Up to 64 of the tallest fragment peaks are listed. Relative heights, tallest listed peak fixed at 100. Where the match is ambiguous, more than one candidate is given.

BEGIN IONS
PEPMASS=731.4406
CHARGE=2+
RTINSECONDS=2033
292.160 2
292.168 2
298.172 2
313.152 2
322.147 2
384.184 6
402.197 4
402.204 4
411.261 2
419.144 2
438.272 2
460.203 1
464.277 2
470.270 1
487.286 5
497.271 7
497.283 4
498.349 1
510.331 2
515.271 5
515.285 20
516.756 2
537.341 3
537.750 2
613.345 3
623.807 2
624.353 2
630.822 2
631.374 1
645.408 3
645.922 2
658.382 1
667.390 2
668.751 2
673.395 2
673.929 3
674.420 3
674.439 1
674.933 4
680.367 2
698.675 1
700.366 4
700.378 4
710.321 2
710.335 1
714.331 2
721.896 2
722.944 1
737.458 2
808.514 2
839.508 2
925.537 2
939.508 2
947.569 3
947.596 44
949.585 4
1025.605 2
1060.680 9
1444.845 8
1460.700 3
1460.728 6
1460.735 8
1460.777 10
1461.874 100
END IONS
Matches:
* DGTKIPISIVYKK (confident, 99%)
Modifications: none
Elemental formula: C68H116N16O19
Calculated monoisotopic mass: 1460.8603 Da
Error: +4.4 ppm
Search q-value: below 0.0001
Observed mass: 1460.867 Da
Identified fragments: 402.197 is b4; 411.261 is internal-IPIS; 438.272 is y3; 487.286 is a5; 497.271 is b5-H2O; 510.331 is internal-PISIV; 515.285 is b5; 537.341 is y4; 658.382 is b12(2+); 673.395 is internal-PISIVY; 673.929 is y12(2+); 737.458 is y6; 925.537 is b9; 947.596 is y8; 1060.680 is y9; 1461.874 is precursor

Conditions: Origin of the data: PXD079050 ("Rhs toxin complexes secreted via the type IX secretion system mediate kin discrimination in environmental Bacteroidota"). Organism: Chryseobacterium nematophagum. Experimental condition: material: culture supernatant (secreted proteins); time: overnight culture; extract: TCA precipitation. Protease used: trypsin. These spectra were measured on timsTOF HT.